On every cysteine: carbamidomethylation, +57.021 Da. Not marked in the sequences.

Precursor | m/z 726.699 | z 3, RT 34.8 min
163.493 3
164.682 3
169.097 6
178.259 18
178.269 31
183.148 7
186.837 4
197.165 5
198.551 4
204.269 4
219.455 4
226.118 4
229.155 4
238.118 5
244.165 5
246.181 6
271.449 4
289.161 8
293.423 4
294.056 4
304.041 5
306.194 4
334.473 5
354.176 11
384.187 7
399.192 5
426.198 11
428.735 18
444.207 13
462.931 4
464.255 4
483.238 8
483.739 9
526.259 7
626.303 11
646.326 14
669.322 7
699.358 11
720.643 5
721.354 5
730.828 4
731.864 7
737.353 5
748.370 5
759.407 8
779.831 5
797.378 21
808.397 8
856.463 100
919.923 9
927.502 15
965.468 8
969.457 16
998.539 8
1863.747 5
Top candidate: SPTSAPQQPASQAAPLTQGQGR, probability 0.90
Modified residues: none
Elemental formula: C90H148N30O33
Share of listed intensity explained: 50%
Cleavages seen: 9 of 21
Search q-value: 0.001
Neutral mass: 2177.075 Da
Specificity: one end was not made by the enzyme
Order taken from the database: S1-A5, P6-Q7, P9-A10, S11-Q12, T17-R22
Fragment ions:
163.493 3 <?>
164.682 3 <?>
169.097 6 <AP internal>
178.259 18 <?>
178.269 31 <?>
183.148 7 <?>
186.837 4 <?>
197.165 5 <?>
198.551 4 <?>
204.269 4 <?>
219.455 4 <?>
226.118 4 <PQ internal>
229.155 4 <?>
238.118 5 <?>
244.165 5 <?>
246.181 6 <?>
271.449 4 <?>
289.161 8 <?>
293.423 4 <?>
294.056 4 <?>
304.041 5 <?>
306.194 4 <?>
334.473 5 <?>
354.176 11 <PQQ internal>
384.187 7 <SAPQ internal>
399.192 5 <?>
426.198 11 <b5-18>
428.735 18 <y8(2+)>
444.207 13 <b5>
462.931 4 <?>
464.255 4 <y9(2+)>
483.238 8 <?>
483.739 9 <?>
526.259 7 <PASQAA internal>
626.303 11 <?>
646.326 14 <y6>
669.322 7 <b7>
699.358 11 <?>
720.643 5 <?>
721.354 5 <?>
730.828 4 <?>
731.864 7 <?>
737.353 5 <?>
748.370 5 <?>
759.407 8 <y7>
779.831 5 <?>
797.378 21 <b8>
808.397 8 <?>
856.463 100 <y8>
919.923 9 <?>
927.502 15 <y9>
965.468 8 <b10>
969.457 16 <?>
998.539 8 <y10>
1863.747 5 <?>

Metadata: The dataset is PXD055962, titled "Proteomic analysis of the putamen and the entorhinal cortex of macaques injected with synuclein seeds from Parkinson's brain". The sample: organism: Papio (baboon). Digestion protease: trypsin. These are HCD spectra acquired on Orbitrap Fusion Lumos.